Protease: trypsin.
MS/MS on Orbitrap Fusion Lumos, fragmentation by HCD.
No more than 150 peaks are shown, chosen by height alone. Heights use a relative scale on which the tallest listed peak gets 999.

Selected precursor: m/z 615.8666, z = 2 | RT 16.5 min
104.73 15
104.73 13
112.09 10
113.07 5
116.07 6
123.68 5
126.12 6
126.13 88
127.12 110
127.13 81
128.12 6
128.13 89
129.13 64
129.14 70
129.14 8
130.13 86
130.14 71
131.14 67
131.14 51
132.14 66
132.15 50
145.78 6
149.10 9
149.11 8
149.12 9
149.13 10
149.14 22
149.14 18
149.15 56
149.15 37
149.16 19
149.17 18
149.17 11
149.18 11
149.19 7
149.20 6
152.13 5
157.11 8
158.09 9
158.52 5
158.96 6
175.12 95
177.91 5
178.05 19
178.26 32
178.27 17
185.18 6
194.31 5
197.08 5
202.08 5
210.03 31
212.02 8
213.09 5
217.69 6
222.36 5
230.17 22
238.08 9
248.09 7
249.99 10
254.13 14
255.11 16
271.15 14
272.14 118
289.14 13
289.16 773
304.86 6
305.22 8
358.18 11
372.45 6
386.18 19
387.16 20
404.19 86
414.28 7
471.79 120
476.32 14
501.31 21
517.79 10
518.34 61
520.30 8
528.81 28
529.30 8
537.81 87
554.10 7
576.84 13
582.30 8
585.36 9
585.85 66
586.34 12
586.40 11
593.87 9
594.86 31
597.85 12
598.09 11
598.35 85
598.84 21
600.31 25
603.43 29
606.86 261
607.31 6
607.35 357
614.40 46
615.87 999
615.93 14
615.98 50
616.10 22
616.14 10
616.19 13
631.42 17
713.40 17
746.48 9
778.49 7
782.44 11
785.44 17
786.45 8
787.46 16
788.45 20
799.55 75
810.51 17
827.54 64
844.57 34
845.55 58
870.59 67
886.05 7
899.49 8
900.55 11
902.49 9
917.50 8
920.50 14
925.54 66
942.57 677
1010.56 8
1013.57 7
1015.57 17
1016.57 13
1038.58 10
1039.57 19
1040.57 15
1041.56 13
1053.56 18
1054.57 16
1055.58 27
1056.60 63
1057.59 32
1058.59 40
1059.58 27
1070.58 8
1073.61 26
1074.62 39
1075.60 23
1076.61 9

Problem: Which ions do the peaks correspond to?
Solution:
y1 +R 175.12
y2 +N 289.16
y3 +N[+0.9840] 404.19
y5 +PV 600.31
y6 +I 713.40
b2 +[+304.2071]-GR 518.34
b3 +I 631.42
b5 +PV 827.54
b5²⁺ 414.28
b6 +N[+0.9840] 942.57
b6²⁺ 471.79
b7 +N 1056.60
b7²⁺ 528.81
y1-H2O 157.11
y1-NH3 158.09
y2-H2O 271.15
y2-NH3 272.14
y3-H2O 386.18
y3-NH3 387.16
b2-NH3 501.31
b5-NH3 810.51
b6-NH3 925.54
b7-NH3²⁺ 520.30
a3 603.43
a5 799.55
parent-H2O²⁺ 606.86
parent-NH3²⁺ 607.35
parent²⁺ 615.87
immonium R-NH3 112.09
whole tag 305.22
reporter 126.12
reporter 126.13
reporter 127.12
reporter 127.13
reporter 128.12
reporter 128.13
reporter 129.13
reporter 129.14
reporter 129.14
reporter 130.13
reporter 130.14
reporter 131.14
reporter 131.14
reporter 132.14
reporter 132.15

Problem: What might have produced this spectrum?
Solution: [+304.2071]-GRIPVN[+0.9840]NR (prob. 98%)

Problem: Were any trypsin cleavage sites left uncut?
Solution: The count is 1, after R2.

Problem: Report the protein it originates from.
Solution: Dihydrolipoyl dehydrogenase, mitochondrial (Dld, O08749), residues 335 to 342.

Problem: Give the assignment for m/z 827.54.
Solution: Ion: b5. m/z: 827.54. Corresponds to the first 5 residues (GRIPV), charge 1+.

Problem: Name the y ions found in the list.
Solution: y1, y2, y3, y5 and y6.